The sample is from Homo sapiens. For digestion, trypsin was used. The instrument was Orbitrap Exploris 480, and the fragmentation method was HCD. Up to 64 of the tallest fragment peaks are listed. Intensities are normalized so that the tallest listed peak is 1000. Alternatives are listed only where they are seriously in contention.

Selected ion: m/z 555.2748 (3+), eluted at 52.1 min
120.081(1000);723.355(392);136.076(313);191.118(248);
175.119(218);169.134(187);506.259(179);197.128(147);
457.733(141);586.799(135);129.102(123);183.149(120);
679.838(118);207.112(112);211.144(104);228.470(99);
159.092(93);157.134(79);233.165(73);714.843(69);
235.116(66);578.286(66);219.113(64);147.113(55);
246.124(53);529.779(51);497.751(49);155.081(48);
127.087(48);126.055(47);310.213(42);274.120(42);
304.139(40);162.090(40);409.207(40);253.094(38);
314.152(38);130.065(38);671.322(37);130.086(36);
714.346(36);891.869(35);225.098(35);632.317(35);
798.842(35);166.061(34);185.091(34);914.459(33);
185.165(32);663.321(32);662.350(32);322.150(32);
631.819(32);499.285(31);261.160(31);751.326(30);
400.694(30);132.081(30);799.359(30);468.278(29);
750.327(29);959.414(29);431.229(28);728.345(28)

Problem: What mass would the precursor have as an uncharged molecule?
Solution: By the relation M = (m/z − 1.00728) × 3, M is 1662.803 Da.

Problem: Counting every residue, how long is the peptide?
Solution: Number of residues: 13.

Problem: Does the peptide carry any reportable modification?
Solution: No.

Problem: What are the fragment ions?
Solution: 120.081 (imm(F)), 159.092 (imm(W)), 175.119 (y1), 191.118 (a2), 219.113 (b2), 233.165 (int FL-CO), 246.124 (int SW-CO), 261.160 (int FL), 274.120 (int SW), 468.278 (y3), 529.779 (y8^2), 578.286 (y9-NH3^2), 586.799 (y9^2), 671.322 (y10-NH3^2), 679.838 (y10^2), 714.346 (y11-H2O^2), 714.843 (y11-NH3^2), 723.355 (y11^2)

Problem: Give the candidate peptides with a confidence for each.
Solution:
1) AFSWNSNFLEHRR [0.99]